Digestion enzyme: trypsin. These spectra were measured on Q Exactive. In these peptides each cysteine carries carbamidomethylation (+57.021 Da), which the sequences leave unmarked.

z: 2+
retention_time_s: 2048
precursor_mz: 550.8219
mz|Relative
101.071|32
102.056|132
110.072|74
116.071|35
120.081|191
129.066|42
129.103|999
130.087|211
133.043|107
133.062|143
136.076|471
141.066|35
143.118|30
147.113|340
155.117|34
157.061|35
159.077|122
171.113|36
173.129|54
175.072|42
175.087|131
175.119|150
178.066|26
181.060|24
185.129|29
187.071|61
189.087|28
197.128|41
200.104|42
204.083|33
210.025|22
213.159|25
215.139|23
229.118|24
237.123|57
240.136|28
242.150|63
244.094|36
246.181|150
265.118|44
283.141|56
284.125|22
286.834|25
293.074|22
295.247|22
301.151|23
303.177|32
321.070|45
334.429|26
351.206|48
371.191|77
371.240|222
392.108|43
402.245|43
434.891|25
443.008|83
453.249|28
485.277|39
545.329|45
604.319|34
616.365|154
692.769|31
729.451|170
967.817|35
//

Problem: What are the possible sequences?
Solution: DAGKIAGLEVK
Certainty: 0.99
Lower-ranked matches: none

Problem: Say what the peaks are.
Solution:
  102.06 immonium E
  129.10 y1-H2O
  130.09 y1-NH3
  147.11 y1
  159.08 a2
  187.07 b2
  242.15 IAG internal
  244.09 b3
  246.18 y2
  371.19 AGLE internal
  485.28 b5
  545.33 y5
  616.37 y6
  729.45 y7

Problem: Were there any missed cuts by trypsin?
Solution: The number of missed sites is 1: after K4.

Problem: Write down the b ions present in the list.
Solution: b2, b3 and b5.